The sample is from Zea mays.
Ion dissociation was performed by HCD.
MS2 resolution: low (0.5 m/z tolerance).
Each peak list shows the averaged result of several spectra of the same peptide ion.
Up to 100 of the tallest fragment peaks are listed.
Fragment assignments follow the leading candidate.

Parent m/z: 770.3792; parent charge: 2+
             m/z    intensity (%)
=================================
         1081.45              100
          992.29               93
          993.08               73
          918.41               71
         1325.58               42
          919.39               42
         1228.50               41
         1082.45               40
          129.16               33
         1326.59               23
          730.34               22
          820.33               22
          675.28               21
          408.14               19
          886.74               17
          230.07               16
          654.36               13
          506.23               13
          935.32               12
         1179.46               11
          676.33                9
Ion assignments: {"506.23": "y4", "730.34": "y6 +SH", "918.41": "y8 +ST", "1081.45": "y9 +Y", "1228.50": "y10 +F", "1325.58": "y11 +P", "129.16": "y1-H2O", "654.36": "y11-H2O^2", "919.39": "y8+i", "1082.45": "y9+i", "1326.59": "y11+i"}
ID: LTPFYSTSHVMEK
Confidence: high
Elemental formula: C70H106N16O21S | Monoisotopic mass: 1538.7439 Da | Intensity explained: 60% | Bond coverage: 6 of 12